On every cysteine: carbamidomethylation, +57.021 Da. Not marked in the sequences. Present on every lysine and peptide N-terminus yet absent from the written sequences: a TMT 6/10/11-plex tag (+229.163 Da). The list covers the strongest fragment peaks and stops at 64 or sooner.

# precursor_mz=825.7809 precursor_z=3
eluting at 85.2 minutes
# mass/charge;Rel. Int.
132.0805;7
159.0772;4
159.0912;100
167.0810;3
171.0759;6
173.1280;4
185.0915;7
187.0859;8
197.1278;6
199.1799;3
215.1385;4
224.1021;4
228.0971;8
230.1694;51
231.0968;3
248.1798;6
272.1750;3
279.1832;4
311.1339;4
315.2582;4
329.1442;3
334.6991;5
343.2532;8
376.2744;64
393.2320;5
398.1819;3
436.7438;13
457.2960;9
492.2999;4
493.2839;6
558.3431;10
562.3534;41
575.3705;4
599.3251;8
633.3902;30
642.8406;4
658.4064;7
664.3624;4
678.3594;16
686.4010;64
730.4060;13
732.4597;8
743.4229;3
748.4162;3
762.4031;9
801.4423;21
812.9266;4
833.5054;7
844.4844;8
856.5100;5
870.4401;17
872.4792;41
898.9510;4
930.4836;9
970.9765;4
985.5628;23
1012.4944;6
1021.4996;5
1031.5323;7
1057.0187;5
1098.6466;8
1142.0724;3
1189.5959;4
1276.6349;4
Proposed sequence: INTQWLLTSGTTEAN[Ammonia-loss]AWK, more likely than not, 75%; or none of these, less likely, 25%
Precursor neutral mass: 2474.321 Da
Peak annotations: 159.0772 int GT, 159.0912 immonium W, 197.1278 int LT-H2O, 215.1385 int LT, 230.1694 cleaved tag, 231.0968 int TE, 315.2582 a1, 343.2532 b1, 376.2744 y1, 457.2960 b2, 558.3431 b3, 562.3534 y2, 633.3902 y3, 658.4064 a4, 686.4010 b4, 730.4060 y4, 801.4423 y5, 844.4844 a5, 872.4792 b5, 930.4836 y6, 985.5628 b6, 1031.5323 y7, 1098.6466 b7, 1189.5959 y9, 1276.6349 y10

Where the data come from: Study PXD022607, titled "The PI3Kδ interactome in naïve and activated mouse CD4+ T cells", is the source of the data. Sample source (organism): Mus musculus. Experimental condition: material: CD4+ T cell blasts; extract: streptavidin affinity purification; mixed: p110δ-AviTag vs control pull-down, unstimulated vs TCR-stimulated. The protein sample was treated with trypsin for digestion. Recorded with HCD fragmentation (instrument: Q Exactive Plus).